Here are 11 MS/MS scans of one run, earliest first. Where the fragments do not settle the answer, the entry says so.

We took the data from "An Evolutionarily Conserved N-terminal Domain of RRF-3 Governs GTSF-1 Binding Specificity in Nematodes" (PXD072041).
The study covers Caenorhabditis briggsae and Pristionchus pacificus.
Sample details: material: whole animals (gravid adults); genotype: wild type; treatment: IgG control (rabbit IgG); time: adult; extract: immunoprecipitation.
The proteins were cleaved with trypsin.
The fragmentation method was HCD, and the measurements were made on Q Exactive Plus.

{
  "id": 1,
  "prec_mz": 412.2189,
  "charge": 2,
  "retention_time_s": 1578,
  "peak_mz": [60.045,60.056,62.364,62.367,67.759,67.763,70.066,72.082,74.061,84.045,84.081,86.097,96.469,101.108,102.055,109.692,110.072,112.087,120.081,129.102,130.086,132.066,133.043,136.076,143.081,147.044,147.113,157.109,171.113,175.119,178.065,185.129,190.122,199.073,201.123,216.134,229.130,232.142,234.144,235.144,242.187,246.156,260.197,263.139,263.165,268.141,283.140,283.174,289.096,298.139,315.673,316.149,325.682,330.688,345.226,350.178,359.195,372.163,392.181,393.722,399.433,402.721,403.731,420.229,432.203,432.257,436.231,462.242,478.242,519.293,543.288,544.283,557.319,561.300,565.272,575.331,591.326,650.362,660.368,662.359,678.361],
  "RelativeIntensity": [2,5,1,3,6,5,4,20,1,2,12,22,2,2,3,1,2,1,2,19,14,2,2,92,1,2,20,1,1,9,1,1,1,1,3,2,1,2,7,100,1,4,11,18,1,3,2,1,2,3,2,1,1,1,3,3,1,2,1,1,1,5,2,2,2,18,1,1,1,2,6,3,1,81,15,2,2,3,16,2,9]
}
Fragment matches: 175.12 -> y1 +R, 246.16 -> y2 +A, 345.23 -> y3 +V, 432.26 -> y4 +S, 561.30 -> y5 +E, 660.37 -> y6 +V, 330.69 -> y6²⁺, 263.14 -> b2 +YV, 392.18 -> b3 +E, 157.11 -> y1-H2O, 229.13 -> y2-NH3, 543.29 -> y5-H2O, 235.14 -> a2, 171.11 -> internal-VA, 298.14 -> internal-VES-H2O, 316.15 -> internal-VES, 60.05 -> imm S, 72.08 -> imm V, 84.05 -> imm E-H2O, 102.06 -> imm E, 112.09 -> imm R-NH3, 136.08 -> imm Y
Proposed sequence: YVESVAR - highly likely

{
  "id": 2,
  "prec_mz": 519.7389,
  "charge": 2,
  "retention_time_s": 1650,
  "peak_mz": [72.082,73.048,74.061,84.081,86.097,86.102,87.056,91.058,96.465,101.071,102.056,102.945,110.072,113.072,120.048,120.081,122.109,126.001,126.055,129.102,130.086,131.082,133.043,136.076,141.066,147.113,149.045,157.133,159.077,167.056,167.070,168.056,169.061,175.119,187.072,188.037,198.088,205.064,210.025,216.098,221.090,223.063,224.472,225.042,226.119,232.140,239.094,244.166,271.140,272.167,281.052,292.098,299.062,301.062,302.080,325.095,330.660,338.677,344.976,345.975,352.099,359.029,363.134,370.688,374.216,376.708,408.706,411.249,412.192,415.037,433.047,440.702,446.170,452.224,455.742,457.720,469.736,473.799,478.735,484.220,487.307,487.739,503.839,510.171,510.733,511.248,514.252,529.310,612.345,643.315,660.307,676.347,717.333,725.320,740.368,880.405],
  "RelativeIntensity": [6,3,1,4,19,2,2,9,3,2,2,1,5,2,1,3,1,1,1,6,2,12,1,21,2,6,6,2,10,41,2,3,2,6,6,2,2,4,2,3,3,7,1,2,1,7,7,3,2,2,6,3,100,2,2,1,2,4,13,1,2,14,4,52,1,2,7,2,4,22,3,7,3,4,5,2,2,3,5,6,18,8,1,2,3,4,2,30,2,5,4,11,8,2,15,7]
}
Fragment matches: 175.12 -> y1 +R, 232.14 -> y2 +G, 529.31 -> y5 +PSL, 676.35 -> y6 +M[+15.9949], 338.68 -> y6²⁺, 412.19 -> y7²⁺ +M[+15.9949], 880.41 -> y8 +G, 440.70 -> y8²⁺, 484.22 -> y9²⁺ +S, 159.08 -> b2 +AS, 216.10 -> b3 +G, 363.13 -> b4 +M[+15.9949], 510.17 -> b5 +M[+15.9949], 612.35 -> y6-CH4SO, 408.71 -> y8-CH4SO²⁺, 452.22 -> y9-CH4SO²⁺, 141.07 -> b2-H2O, 198.09 -> b3-H2O, 446.17 -> b5-CH4SO, 131.08 -> a2, 487.74 -> precursor-CH4SO²⁺, 510.73 -> precursor-H2O²⁺, 292.10 -> internal-SGM[+15.9949], 352.10 -> internal-GM[+15.9949]M[+15.9949], 86.10 -> imm L/I
Proposed sequence: ASGM[+15.9949]M[+15.9949]PSLGR - highly likely

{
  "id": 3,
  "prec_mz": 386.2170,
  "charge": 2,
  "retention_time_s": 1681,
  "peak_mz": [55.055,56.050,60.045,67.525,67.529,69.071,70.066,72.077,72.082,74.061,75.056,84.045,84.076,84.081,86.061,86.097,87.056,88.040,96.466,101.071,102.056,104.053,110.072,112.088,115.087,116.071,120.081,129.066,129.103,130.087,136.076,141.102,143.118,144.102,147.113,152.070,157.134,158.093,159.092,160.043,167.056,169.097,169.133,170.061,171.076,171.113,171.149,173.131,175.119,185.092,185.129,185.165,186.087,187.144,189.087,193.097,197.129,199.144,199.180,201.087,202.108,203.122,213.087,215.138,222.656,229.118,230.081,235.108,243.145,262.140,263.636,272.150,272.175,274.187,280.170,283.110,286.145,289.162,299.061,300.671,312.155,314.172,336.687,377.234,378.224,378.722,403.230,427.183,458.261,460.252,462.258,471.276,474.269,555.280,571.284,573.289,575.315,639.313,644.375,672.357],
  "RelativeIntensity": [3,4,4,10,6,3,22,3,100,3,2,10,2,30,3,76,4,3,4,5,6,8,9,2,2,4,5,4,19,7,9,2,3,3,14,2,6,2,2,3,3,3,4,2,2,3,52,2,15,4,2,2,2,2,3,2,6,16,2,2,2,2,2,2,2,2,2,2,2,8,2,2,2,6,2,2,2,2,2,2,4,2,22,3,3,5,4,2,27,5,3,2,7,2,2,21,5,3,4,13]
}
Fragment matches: 147.11 -> y1 +K, 262.14 -> y2 +D, 458.26 -> y4 +PV, 573.29 -> y5 +D, 672.36 -> y6 +V, 199.14 -> b2 +VV, 314.17 -> b3 +D, 129.10 -> y1-H2O, 130.09 -> y1-NH3, 555.28 -> y5-H2O, 171.15 -> a2, 169.13 -> internal-PV-CO, 185.09 -> internal-DP-CO, 197.13 -> internal-PV, 213.09 -> internal-DP, 312.16 -> internal-VDP, 427.18 -> internal-DPVD, 70.07 -> imm P, 72.08 -> imm V, 84.08 -> imm K-NH3, 88.04 -> imm D
Proposed sequence: VVDPVDK - more likely than not

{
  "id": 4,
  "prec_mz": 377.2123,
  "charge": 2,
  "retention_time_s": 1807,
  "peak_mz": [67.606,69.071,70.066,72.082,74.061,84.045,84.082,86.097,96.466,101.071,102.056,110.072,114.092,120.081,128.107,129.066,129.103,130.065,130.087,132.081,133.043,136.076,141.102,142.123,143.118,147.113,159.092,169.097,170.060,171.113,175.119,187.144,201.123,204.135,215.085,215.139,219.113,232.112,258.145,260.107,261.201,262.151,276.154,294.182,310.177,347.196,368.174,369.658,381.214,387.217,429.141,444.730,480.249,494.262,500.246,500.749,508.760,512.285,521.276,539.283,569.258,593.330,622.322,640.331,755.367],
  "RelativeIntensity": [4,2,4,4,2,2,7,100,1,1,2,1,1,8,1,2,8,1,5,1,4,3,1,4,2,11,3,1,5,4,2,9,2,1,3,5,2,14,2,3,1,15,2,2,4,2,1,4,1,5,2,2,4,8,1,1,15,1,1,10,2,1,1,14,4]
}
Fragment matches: 147.11 -> y1 +K, 294.18 -> y2 +F, 381.21 -> y3 +S, 539.28 -> y5 +GT, 640.33 -> y6 +T, 215.14 -> b2 +IT, 129.10 -> y1-H2O, 130.09 -> y1-NH3, 521.28 -> y5-H2O, 622.32 -> y6-H2O, 187.14 -> a2, 74.06 -> imm T, 84.08 -> imm K-NH3, 86.10 -> imm L/I, 120.08 -> imm F
Proposed sequence: ITGTSFK - highly likely

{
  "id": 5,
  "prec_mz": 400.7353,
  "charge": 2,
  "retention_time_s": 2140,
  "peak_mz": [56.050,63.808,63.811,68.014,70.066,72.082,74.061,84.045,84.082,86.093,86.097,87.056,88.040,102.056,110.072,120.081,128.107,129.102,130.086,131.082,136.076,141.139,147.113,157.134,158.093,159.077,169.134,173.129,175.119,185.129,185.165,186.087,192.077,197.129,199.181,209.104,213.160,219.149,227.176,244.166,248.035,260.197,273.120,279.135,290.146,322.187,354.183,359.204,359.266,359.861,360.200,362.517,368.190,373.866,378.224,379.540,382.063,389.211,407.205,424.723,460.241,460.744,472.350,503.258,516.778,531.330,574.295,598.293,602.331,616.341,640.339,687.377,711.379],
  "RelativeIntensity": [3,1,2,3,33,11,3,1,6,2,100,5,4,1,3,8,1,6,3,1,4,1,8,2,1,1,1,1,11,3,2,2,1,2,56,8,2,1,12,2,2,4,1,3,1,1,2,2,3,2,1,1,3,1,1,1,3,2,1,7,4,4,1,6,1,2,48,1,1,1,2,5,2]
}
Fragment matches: 175.12 -> y1 +R, 290.15 -> y2 +D, 389.21 -> y3 +V, 503.26 -> y4 +N, 574.30 -> y5 +A, 687.38 -> y6 +I, 227.18 -> b2 +LI, 158.09 -> y1-NH3, 273.12 -> y2-NH3, 279.14 -> y5-NH3²⁺, 199.18 -> a2, 157.13 -> internal-IA-CO, 185.13 -> internal-IA, 186.09 -> internal-AN, 72.08 -> imm V, 86.10 -> imm L/I, 87.06 -> imm N, 88.04 -> imm D
Proposed sequence: LIANVDR - highly likely

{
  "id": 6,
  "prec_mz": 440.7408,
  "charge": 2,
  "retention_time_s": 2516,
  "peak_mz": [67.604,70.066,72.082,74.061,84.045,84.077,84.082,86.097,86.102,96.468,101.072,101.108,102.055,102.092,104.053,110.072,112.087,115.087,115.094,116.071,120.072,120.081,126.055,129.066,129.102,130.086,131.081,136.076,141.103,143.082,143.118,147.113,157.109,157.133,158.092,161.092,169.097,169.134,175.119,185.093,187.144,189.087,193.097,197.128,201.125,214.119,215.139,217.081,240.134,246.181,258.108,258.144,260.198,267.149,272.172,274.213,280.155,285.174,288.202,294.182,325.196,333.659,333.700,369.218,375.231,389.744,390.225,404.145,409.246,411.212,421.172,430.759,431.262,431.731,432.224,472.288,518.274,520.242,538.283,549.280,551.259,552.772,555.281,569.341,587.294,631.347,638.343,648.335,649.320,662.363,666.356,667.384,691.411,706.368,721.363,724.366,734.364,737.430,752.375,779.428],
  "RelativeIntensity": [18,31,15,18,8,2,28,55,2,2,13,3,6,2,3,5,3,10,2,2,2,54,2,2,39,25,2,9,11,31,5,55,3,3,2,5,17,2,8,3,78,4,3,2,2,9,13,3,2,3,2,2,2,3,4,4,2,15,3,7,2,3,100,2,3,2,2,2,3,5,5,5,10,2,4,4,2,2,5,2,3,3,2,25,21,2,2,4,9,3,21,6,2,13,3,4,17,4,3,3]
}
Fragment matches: 147.11 -> y1 +K, 246.18 -> y2 +V, 409.25 -> y3 +Y, 538.28 -> y4 +E, 666.36 -> y5 +Q, 779.43 -> y6 +L, 390.23 -> y6²⁺, 215.14 -> b2 +TL, 734.36 -> b6, 129.10 -> y1-H2O, 130.09 -> y1-NH3, 648.34 -> y5-H2O, 649.32 -> y5-NH3, 197.13 -> b2-H2O, 74.06 -> a1, 187.14 -> a2, 431.73 -> precursor-H2O²⁺, 432.22 -> precursor-NH3²⁺, 421.17 -> internal-QEY, 520.24 -> internal-QEYV, 72.08 -> imm V, 84.05 -> imm E-H2O, 84.08 -> imm K-NH3, 86.10 -> imm L/I, 101.07 -> imm Q, 101.11 -> imm K, 102.06 -> imm E, 136.08 -> imm Y
Proposed sequence: TLQEYVK - highly likely

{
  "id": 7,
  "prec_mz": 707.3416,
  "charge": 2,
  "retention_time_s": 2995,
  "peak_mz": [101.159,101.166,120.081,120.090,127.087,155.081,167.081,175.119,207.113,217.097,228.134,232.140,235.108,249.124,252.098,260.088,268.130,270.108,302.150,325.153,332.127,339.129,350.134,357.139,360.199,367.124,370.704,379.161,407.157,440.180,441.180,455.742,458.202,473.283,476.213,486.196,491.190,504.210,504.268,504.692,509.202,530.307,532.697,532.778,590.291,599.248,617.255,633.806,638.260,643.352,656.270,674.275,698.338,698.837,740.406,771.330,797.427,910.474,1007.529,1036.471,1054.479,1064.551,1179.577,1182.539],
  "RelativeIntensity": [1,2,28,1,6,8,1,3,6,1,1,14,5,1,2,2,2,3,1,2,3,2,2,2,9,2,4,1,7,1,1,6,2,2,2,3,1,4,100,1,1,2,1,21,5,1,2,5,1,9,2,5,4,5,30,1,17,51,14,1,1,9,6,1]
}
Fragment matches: nothing assigned
Proposed sequence: no reliable match

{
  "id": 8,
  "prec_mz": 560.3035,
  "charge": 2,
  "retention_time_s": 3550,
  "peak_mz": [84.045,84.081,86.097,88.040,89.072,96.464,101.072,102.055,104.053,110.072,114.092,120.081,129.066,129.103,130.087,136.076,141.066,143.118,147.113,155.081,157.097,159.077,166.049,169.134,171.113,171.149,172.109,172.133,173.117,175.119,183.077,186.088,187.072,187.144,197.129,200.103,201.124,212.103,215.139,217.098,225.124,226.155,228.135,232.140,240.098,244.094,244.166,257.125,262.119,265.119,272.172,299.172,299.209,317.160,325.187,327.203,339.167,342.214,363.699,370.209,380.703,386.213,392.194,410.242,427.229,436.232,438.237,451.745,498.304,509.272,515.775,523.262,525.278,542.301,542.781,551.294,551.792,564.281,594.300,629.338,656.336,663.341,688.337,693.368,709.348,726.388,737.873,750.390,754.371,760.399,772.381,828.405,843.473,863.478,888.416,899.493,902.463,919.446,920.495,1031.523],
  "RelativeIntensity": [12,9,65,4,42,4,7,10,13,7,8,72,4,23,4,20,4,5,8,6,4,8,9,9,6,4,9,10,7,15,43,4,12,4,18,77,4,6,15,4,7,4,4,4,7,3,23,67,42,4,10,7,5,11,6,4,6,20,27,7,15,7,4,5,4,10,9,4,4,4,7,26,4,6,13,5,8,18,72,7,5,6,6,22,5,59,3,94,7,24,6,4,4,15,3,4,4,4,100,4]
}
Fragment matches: 175.12 -> y1 +R, 232.14 -> y2 +G, 436.23 -> y4 +GF, 523.26 -> y5 +S, 594.30 -> y6 +A, 693.37 -> y7 +V, 750.39 -> y8 +G, 863.48 -> y9 +L, 920.50 -> y10 +G, 200.10 -> b2 +AQ, 257.13 -> b3 +G, 370.21 -> b4 +L, 427.23 -> b5 +G, 451.75 -> y10-H2O²⁺, 1031.52 -> y11-NH3, 515.78 -> y11-H2O²⁺, 183.08 -> b2-NH3, 240.10 -> b3-NH3, 509.27 -> b6-NH3, 172.11 -> a2, 342.21 -> a4, 551.29 -> precursor-H2O²⁺, 129.10 -> internal-GV-CO, 141.07 -> internal-AS-H2O, 143.12 -> internal-GL-CO, 157.10 -> internal-GV, 159.08 -> internal-AS, 171.11 -> internal-GL, 186.09 -> internal-QG, 228.14 -> internal-GLG, 262.12 -> internal-GFG, 299.17 -> internal-QGL, 327.20 -> internal-GLGV, 84.05 -> imm Q-NH3, 86.10 -> imm L/I, 101.07 -> imm Q, 120.08 -> imm F
Proposed sequence: AQGLGVASGFGR - highly likely

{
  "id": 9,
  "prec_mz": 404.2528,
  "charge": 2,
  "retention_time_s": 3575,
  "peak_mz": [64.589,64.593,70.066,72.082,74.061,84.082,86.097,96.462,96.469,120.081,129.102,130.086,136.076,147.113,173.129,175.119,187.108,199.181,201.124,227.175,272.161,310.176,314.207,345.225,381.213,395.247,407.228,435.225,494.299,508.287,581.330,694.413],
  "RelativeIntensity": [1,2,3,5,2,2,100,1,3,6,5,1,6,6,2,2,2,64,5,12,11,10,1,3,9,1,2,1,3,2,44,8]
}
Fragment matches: 147.11 -> y1 +K, 310.18 -> y2 +Y, 381.21 -> y3 +A, 494.30 -> y4 +I, 581.33 -> y5 +S, 694.41 -> y6 +I, 227.18 -> b2 +LI, 314.21 -> b3 +S, 129.10 -> y1-H2O, 130.09 -> y1-NH3, 199.18 -> a2, 395.25 -> precursor-H2O²⁺, 173.13 -> internal-IS-CO, 201.12 -> internal-IS, 272.16 -> internal-SIA, 435.23 -> internal-SIAY, 84.08 -> imm K-NH3, 86.10 -> imm L/I, 136.08 -> imm Y
Proposed sequence: LISIAYK - highly likely

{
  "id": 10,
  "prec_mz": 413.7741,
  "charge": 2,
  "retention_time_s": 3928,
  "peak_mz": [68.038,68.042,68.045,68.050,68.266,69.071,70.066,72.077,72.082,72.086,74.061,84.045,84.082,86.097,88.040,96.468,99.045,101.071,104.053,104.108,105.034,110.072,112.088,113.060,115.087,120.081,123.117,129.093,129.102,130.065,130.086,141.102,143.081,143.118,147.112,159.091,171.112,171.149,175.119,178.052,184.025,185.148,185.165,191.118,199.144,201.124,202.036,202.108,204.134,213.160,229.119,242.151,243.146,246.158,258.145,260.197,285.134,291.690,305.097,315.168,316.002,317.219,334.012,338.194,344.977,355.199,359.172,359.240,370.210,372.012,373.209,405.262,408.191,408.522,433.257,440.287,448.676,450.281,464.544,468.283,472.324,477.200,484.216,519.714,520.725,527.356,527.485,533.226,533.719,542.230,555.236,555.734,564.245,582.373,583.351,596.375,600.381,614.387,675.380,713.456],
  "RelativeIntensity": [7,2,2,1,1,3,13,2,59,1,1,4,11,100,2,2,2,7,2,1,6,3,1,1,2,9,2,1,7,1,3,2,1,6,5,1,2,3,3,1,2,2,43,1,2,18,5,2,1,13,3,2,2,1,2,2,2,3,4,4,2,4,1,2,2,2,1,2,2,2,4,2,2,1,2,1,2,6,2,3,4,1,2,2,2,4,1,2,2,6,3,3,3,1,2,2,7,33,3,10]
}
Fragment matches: 147.11 -> y1 +K, 260.20 -> y2 +L, 317.22 -> y3 +G, 527.36 -> y5 +PL, 614.39 -> y6 +S, 713.46 -> y7 +V, 213.16 -> b2 +IV, 129.10 -> y1-H2O, 130.09 -> y1-NH3, 596.38 -> y6-H2O, 185.17 -> a2, 405.26 -> precursor-NH3²⁺, 143.12 -> internal-LG-CO, 171.11 -> internal-LG, 355.20 -> internal-SPLG, 70.07 -> imm P, 72.08 -> imm V, 84.08 -> imm K-NH3, 86.10 -> imm L/I
Proposed sequence: IVSPLGLK - more likely than not

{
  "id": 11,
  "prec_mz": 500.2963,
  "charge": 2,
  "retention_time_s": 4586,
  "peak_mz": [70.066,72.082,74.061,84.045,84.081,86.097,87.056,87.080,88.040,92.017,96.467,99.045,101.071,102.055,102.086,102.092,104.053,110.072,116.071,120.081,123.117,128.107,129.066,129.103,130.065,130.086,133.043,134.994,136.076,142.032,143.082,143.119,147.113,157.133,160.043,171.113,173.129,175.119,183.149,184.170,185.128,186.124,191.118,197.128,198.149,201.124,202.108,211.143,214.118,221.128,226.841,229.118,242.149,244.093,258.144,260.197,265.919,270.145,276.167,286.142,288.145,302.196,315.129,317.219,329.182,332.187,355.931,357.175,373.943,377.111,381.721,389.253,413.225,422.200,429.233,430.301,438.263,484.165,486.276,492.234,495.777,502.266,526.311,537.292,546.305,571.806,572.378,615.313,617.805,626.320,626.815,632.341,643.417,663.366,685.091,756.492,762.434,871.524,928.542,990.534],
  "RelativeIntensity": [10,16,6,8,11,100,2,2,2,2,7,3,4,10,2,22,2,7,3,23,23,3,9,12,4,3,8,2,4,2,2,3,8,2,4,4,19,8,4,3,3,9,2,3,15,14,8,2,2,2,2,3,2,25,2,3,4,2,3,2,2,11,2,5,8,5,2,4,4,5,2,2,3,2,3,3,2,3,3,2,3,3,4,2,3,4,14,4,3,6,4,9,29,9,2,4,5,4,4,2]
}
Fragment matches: nothing assigned
Proposed sequence: no peptide assigned